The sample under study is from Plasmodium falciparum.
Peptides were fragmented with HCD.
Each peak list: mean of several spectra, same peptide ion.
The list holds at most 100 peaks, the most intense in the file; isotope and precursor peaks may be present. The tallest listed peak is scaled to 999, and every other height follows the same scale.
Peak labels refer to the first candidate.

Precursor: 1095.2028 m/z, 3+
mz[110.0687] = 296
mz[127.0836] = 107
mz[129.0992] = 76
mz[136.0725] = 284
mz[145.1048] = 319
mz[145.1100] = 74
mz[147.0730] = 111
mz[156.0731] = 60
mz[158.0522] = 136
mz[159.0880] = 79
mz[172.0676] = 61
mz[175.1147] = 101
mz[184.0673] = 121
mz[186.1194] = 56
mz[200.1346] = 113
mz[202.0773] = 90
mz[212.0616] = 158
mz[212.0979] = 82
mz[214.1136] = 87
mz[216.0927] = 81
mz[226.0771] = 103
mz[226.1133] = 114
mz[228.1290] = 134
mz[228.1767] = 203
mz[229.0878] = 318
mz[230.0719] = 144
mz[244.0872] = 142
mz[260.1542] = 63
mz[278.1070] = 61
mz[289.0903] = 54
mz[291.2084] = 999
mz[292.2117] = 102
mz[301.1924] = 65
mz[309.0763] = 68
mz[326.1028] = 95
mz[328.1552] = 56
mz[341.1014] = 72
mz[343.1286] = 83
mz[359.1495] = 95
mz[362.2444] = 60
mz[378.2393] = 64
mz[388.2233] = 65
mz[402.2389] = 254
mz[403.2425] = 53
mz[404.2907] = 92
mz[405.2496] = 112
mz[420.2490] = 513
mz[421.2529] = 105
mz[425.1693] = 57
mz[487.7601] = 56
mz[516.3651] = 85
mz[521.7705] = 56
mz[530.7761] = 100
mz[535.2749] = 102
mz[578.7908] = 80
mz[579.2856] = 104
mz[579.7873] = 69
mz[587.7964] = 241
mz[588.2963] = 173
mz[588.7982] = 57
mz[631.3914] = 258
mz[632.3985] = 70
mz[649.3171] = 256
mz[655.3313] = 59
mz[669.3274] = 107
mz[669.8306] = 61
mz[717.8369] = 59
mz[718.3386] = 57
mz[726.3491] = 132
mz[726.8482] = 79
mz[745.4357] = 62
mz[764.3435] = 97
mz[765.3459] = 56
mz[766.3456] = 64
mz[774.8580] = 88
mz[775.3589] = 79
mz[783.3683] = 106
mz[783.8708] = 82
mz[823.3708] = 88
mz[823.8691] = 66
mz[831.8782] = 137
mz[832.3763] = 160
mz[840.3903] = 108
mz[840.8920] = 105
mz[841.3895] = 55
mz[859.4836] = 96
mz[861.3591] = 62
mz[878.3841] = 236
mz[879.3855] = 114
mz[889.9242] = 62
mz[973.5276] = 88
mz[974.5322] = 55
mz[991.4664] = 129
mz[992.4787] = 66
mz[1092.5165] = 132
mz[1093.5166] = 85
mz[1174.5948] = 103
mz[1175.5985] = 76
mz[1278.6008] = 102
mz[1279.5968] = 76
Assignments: 291.2084 = y1 +K[iTRAQ4plex]; 420.2490 = y2 +E; 535.2749 = y3 +D; 649.3171 = y4 +N; 764.3435 = y5 +D; 878.3841 = y6 +N; 991.4664 = y7 +I; 1092.5165 = y8 +T; 1278.6008 = y9 +W; 516.3651 = b2 +[iTRAQ4plex]-VK[iTRAQ4plex]; 631.3914 = b3 +D; 745.4357 = b4 +N; 859.4836 = b5 +N; 530.7761 = b7^2+ +NS; 1174.5948 = b8 +N; 587.7964 = b8^2+; 669.3274 = b9^2+ +Y; 726.3491 = b10^2+ +N; 783.3683 = b11^2+ +N; 840.3903 = b12^2+ +N; 889.9242 = b13^2+ +V; 402.2389 = y2-H2O; 861.3591 = y6-NH3; 521.7705 = b7-H2O^2+; 578.7908 = b8-H2O^2+; 579.2856 = b8-NH3^2+; 717.8369 = b10-NH3^2+; 774.8580 = b11-NH3^2+; 831.8782 = b12-NH3^2+; 184.0673 = internal NS-H2O; 186.1194 = internal NV-CO; 200.1346 = internal NI-CO; 202.0773 = internal NS; 214.1136 = internal NV; 228.1290 = internal NI; 229.0878 = internal NN; 230.0719 = internal DN; 278.1070 = internal NY; 328.1552 = internal NNV; 343.1286 = internal NNN; 388.2233 = internal K[iTRAQ4plex]D; 136.0725 = imm. Y; 159.0880 = imm. W; 145.1048 = tag ion; 292.2117 = y1 isotope; 403.2425 = y2-H2O isotope; 421.2529 = y2 isotope; 579.7873 = b8-NH3^2+ isotope; 588.2963 = b8^2+ isotope; 588.7982 = b8^2+ 2nd isotope; 632.3985 = b3 isotope; 669.8306 = b9^2+ isotope; 718.3386 = b10-NH3^2+ isotope; 726.8482 = b10^2+ isotope; 765.3459 = y5 isotope; 775.3589 = b11-NH3^2+ isotope; 783.8708 = b11^2+ isotope; 832.3763 = b12-NH3^2+ isotope; 840.8920 = b12^2+ isotope; 841.3895 = b12^2+ 2nd isotope; 879.3855 = y6 isotope; 992.4787 = y7 isotope; 1093.5166 = y8 isotope; 1175.5985 = b8 isotope; 1279.5968 = y9 isotope
Peptide call: [iTRAQ4plex]-VK[iTRAQ4plex]DNNNSNYNNNVNIWTINDNDEK[iTRAQ4plex] (confidence 99%)
Calculated monoisotopic mass: 3282.5867 Da
Matched intensity: 73%
Cleavages seen: 20 of 23
Protein's organism: Plasmodium falciparum
Stretches of unproven order: V1-K2, N6-S7, N14-I15